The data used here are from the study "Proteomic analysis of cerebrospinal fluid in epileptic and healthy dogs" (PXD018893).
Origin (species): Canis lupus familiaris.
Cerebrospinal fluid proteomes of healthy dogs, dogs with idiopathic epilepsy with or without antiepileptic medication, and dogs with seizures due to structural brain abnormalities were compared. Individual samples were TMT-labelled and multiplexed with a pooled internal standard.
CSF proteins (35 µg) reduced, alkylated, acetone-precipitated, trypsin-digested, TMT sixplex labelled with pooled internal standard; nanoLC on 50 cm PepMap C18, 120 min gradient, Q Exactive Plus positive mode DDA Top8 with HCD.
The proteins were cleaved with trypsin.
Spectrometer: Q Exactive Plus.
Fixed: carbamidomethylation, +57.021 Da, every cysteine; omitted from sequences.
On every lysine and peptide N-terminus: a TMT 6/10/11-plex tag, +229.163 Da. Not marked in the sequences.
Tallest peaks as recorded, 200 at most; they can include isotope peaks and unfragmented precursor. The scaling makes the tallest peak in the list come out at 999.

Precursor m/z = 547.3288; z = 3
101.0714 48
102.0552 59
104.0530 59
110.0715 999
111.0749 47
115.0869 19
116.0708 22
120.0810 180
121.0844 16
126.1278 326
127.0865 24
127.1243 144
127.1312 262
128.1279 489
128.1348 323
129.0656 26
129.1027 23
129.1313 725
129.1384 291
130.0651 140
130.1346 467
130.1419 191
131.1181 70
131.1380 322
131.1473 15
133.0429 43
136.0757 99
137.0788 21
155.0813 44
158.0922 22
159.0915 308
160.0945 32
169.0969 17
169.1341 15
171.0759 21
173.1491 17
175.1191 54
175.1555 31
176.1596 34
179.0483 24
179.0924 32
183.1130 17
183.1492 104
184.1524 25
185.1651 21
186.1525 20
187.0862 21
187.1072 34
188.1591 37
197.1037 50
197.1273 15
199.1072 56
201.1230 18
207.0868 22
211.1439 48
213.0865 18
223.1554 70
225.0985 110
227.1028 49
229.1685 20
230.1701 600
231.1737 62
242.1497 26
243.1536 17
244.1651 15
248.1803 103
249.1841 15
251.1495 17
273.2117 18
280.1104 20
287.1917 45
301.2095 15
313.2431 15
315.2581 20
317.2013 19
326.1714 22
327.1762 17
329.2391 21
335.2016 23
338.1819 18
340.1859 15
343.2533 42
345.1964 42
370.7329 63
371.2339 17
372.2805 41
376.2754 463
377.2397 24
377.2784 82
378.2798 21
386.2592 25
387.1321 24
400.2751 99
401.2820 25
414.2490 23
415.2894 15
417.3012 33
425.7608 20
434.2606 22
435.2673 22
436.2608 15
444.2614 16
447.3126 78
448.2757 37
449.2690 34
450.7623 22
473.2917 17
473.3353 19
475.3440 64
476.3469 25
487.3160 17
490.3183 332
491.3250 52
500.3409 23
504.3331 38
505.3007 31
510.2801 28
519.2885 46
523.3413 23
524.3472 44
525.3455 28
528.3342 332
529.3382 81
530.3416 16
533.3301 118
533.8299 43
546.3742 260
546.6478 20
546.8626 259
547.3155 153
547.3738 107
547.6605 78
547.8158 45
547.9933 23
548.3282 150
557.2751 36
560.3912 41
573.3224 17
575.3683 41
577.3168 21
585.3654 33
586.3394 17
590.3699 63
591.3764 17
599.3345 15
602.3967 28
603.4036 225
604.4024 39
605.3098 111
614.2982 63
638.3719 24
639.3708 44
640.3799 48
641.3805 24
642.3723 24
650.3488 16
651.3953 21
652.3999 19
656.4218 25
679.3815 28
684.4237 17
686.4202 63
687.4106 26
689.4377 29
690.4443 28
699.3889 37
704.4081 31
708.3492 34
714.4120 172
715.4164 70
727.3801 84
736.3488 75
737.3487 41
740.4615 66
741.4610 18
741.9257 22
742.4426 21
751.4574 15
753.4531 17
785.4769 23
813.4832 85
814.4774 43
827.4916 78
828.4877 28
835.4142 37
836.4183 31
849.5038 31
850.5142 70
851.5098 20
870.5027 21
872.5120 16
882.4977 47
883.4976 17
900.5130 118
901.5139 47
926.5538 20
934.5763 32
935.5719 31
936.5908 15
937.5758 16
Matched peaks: [(376.2754, "y1"), (490.3183, "y2"), (603.4036, "y3"), (740.4615, "y4"), (370.7329, "y4^2"), (827.4916, "y5"), (414.2490, "y5^2"), (926.5538, "y6"), (287.1917, "b1"), (400.2751, "b2"), (528.3342, "b3"), (714.4120, "b4"), (813.4832, "b5"), (900.5130, "b6"), (519.2885, "b7^2"), (473.2917, "y2-NH3"), (882.4977, "b6-H2O"), (510.2801, "b7-H2O^2"), (372.2805, "a2"), (500.3409, "a3"), (686.4202, "a4"), (169.0969, "int. VS-H2O"), (187.1072, "int. VS"), (197.1037, "int. SH-CO"), (207.0868, "int. SH-H2O"), (223.1554, "int. HI-CO"), (225.0985, "int. SH"), (242.1497, "int. LQ"), (251.1495, "int. HI"), (338.1819, "int. SHI"), (101.0714, "immonium Q"), (110.0715, "immonium H"), (159.0915, "immonium W"), (230.1701, "cleaved tag"), (126.1278, "reporter ion"), (127.1243, "reporter ion"), (127.1312, "reporter ion"), (128.1279, "reporter ion"), (128.1348, "reporter ion"), (129.1313, "reporter ion"), (129.1384, "reporter ion"), (130.1346, "reporter ion"), (130.1419, "reporter ion"), (131.1380, "reporter ion"), (131.1473, "reporter ion"), (111.0749, "immonium H iso1"), (160.0945, "immonium W iso1"), (231.1737, "cleaved tag iso1"), (371.2339, "y4^2 iso1"), (377.2784, "y1 iso1"), (378.2798, "y1 iso2"), (401.2820, "b2 iso1"), (491.3250, "y2 iso1"), (529.3382, "b3 iso1"), (530.3416, "b3 iso2"), (604.4024, "y3 iso1"), (715.4164, "b4 iso1"), (741.4610, "y4 iso1"), (828.4877, "y5 iso1"), (883.4976, "b6-H2O iso1"), (901.5139, "b6 iso1")]
Best candidate: GLQWVSHINK (0.99)
PTMs: only the fixed ones; Chemical formula: C70[13C]8H124N18[15N]2O18; Monoisotopic mass: 1638.9612 Da; Precursor error: +2.1 ppm; Neutral mass: 1638.965 Da; Residues whose order the peaks leave open: none